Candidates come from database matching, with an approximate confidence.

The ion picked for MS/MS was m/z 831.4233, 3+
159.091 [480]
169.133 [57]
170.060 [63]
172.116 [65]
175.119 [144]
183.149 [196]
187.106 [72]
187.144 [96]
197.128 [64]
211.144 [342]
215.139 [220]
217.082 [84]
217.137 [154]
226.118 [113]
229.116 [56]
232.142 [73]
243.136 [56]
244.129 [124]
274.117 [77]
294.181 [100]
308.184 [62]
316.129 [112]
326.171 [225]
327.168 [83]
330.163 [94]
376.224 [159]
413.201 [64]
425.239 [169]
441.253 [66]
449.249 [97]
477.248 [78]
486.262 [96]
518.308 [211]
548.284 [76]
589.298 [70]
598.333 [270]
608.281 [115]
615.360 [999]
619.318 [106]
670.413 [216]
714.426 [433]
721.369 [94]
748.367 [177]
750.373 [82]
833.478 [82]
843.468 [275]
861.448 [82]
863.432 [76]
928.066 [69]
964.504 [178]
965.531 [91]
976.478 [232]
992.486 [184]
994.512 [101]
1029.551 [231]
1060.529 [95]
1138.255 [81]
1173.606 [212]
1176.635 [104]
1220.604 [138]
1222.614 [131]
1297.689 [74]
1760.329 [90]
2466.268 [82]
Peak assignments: 175.119: y1+, 518.308: y4+, 615.360: y5+, 308.184: y5++, 714.426: y6+, 843.468: y7+, 1029.551: y8+, 1173.606: y10+, 608.281: b5+, 721.369: b6+, 992.486: b9+, 1220.604: b11+, 598.333: y5-NH3+, 217.137: a2+, 169.133: int(VP-CO), 183.149: int(LP-CO), 197.128: int(VP), 211.144: int(LP), 226.118: int(VGS-H2O), 229.116: int(ID), 244.129: int(VGS), 274.117: int(SW), 294.181: int(VPP), 316.129: int(WE), 326.171: int(EVP), 477.248: int(LPEH), 548.284: int(PEHLA), 619.318: int(PEHLAA), 159.091: imm(W)
Top candidate: MLPEHLAAEIDVGSWEVPPVFR, 99%
Modified residues: none
Elemental formula: C115H174N28O32S
Monoisotopic mass: 2491.2570 Da
Precursor error: -3.6 ppm
Matched intensity: 61%
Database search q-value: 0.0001
From protein: Bifunctional purine biosynthetic protein ADE1 (MMYC01_206580, A0A175W0D7)
Residues: 700-721
Taxon: Madurella mycetomatis
Precursor neutral mass: 2491.248 Da
Order taken from the database: M1-H5, A7-E9, I10-D11, G13-S14, P19-F21

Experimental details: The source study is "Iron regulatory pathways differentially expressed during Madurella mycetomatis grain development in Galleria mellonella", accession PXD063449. organism=Madurella mycetomatis. Recorded for this sample: strain: MM55; material: mycelia; treatment: iron limitation; time: 7 days; medium: iron-deplete yeast nitrogen base with glucose and glutamine, pH 6.5; extract: SDS lysate, FASP tryptic digest. Digestion of the proteins employed trypsin. For these measurements the instrument was Q Exactive and fragmentation was done by HCD.